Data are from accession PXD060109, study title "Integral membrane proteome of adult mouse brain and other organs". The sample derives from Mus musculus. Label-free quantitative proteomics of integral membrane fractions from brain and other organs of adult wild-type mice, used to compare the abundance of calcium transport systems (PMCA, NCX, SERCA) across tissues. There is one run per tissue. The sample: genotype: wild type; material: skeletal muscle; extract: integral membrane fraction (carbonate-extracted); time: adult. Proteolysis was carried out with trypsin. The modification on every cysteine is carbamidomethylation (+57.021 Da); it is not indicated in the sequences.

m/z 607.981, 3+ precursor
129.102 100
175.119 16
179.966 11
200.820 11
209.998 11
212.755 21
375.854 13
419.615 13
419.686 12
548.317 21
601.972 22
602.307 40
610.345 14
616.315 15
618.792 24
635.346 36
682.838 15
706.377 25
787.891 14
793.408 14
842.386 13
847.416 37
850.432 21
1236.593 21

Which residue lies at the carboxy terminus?
Arginine [R].

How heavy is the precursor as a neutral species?
The calculation (m/z − 1.00728) × 3 returns 1820.921 Da.

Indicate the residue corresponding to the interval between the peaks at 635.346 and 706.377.
Here the gap is 71.031, a match for alanine (A) with its residue mass of 71.037.

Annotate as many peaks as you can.
175.119 y1, 548.317 y5, 635.346 y6, 706.377 y7, 793.408 y8, 850.432 y9, 1236.593 y13, 618.792 y13++, 682.838 y14++, 847.416 y17++, 787.891 y16-H2O++, 601.972 p-H2O+++, 602.307 p-NH3+++

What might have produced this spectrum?
KTEVKPSSN[+0.9840]GSASSASKR
Certainty: 90%

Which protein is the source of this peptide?
Trimeric intracellular cation channel type B (Tmem38b, Q9DAV9), residues 259 to 276.